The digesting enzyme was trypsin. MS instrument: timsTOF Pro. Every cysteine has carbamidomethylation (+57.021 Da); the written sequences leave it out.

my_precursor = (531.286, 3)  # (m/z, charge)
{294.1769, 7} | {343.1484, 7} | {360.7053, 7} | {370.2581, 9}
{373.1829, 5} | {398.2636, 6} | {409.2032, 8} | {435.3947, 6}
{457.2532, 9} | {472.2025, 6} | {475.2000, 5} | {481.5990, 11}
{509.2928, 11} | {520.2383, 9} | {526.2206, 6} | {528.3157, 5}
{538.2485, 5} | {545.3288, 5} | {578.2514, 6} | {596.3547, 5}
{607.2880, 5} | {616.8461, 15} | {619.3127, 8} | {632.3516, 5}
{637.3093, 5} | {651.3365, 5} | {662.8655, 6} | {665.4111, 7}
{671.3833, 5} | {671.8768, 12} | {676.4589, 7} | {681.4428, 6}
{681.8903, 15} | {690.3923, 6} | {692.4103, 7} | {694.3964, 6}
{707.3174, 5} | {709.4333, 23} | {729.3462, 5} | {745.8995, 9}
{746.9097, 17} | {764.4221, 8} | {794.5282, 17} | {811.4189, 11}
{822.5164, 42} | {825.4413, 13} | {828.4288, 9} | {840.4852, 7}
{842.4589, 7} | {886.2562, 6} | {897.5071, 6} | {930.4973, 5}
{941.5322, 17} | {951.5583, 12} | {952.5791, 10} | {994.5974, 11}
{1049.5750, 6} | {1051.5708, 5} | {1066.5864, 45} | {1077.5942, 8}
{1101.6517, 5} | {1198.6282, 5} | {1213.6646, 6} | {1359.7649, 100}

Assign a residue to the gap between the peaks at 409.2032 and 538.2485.
The gap amounts to 129.0453; the matching residue is glutamate (E) at residue mass 129.0426.

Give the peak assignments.
y2 +FK 294.1769; y3 +D 409.2032; y4 +E 538.2485; y5 +I 651.3365; y6 +L 764.4221; y11 1359.7649; y12 2+ +M 745.8995; b7 828.4288; b8 +L 941.5322; y4-H2O 520.2383; y11-H2O 2+ 671.3833; y11-NH3 2+ 671.8768; b3-H2O 343.1484; b7-NH3 811.4189

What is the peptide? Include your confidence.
{"TMQLRPTLIEDFK": "99%"}